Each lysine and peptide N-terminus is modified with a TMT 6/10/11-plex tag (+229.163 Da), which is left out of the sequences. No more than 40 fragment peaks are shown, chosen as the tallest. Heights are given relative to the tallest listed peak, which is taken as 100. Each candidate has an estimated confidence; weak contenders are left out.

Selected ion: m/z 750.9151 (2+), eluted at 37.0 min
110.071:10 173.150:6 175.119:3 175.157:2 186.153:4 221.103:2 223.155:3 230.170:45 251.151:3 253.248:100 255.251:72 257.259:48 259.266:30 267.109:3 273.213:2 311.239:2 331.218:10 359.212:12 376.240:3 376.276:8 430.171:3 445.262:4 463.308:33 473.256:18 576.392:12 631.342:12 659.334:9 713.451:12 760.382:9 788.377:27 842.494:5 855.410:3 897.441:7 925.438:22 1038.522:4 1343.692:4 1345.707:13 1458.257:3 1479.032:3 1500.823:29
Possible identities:
#1 ENWEHISK - very strong
Mods: only the fixed ones
Formula: C62[13C]8H107N15[15N]2O19
Theoretical neutral mass: 1499.8138 Da
Intensity explained: 49%
Cleavages seen: 7 of 7
Precursor neutral mass: 1499.816 Da
Peaks accounted for: 110.071 -> imm H | 230.170 -> cleaved tag | 331.218 -> a1 | 359.212 -> b1 | 376.276 -> y1 | 430.171 -> int(NWE) | 445.262 -> a2 | 463.308 -> y2 | 473.256 -> b2 | 576.392 -> y3 | 631.342 -> a3 | 659.334 -> b3 | 713.451 -> y4 | 760.382 -> a4 | 788.377 -> b4 | 842.494 -> y5 | 897.441 -> a5 | 925.438 -> b5 | 1038.522 -> b6 | 1500.823 -> precursor

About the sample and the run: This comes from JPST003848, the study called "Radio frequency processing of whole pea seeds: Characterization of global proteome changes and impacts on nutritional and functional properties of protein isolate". The sample originates from Lathyrus oleraceus subsp. oleraceus. Conditions of this sample: material: seed protein isolate. The sample was digested using trypsin. Tandem mass spectra were obtained on Q Exactive.